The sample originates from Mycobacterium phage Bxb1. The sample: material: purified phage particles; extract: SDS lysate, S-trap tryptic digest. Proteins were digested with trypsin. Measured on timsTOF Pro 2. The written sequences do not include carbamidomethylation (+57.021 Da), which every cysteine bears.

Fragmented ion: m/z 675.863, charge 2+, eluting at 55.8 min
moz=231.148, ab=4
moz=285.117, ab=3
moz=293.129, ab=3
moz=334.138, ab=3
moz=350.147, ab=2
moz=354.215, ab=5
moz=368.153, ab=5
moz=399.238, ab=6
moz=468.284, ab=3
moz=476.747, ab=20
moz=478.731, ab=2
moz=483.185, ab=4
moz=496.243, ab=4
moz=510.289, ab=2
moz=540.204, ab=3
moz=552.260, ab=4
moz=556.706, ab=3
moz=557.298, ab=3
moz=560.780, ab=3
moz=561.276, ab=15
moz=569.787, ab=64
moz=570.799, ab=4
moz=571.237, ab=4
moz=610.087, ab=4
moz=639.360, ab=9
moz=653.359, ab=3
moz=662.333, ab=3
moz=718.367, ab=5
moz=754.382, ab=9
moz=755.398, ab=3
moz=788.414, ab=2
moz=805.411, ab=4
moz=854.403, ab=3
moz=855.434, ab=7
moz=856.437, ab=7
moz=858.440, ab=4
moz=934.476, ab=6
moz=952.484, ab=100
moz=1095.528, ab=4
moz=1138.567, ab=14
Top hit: VIWPTDGFIRF
ID confidence: confident, 99%
Competing matches: nothing close
Modifications: none; Calculated mass: 1349.7132 Da; Backbone bonds with an ion: 5 of 10; Species: Mycobacterium phage; Residues the ladder does not order: V1-I2, G7-F11
Annotation:
- 639.360: y5
- 754.382: y6
- 855.434: y7
- 952.484: y8
- 476.747: y8(2+)
- 1138.567: y9
- 569.787: y9(2+)
- 399.238: b3
- 934.476: y8-H2O
- 560.780: y9-H2O(2+)
- 561.276: y9-NH3(2+)
- 856.437: y7 isotope